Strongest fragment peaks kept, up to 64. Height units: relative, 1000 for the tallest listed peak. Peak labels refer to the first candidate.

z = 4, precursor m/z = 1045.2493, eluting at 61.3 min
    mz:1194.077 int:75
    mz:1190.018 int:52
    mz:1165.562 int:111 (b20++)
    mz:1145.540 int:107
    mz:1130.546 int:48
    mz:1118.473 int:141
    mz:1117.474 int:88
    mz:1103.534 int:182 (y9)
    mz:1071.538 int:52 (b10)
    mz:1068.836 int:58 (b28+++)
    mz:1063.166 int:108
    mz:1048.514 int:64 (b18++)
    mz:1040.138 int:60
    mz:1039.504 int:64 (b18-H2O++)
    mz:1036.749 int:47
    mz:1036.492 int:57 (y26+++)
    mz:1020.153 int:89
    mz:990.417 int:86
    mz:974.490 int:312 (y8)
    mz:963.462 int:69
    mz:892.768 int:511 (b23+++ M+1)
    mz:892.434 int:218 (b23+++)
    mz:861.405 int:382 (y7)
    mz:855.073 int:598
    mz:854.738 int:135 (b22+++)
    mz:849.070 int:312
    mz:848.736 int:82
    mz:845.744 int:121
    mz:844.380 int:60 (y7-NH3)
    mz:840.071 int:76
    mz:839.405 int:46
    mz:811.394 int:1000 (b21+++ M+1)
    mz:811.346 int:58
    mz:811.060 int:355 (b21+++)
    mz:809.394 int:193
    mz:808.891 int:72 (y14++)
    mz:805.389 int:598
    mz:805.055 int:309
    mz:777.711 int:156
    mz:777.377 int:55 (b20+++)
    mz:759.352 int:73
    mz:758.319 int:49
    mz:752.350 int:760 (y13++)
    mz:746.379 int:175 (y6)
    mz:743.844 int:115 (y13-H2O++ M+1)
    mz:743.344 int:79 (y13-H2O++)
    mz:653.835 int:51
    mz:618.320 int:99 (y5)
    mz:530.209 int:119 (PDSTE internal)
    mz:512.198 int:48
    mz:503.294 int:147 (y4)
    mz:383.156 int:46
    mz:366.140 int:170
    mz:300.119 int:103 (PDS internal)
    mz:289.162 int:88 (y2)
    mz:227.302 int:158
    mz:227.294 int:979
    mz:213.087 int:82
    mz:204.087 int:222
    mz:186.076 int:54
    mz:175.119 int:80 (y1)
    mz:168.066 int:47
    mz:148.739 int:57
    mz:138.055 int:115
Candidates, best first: {"EQGLRDIASTPHELYRNDYATMLPDSTEIDQDTINR": "strong"}
Mods: none
Precursor mass error: +0.5 ppm
Share of listed intensity explained: 49%
Bonds covered: 14 of 35
Organism: Homo sapiens
Order not fixed by the main ion series: E1-T10, P11-D18, Y19-A20, P24-T27, T33-I34

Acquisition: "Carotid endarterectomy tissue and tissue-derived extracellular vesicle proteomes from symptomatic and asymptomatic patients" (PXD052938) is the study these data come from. The material is from Homo sapiens. The proteins had been digested by trypsin. Instrument: Orbitrap Exploris 480, HCD.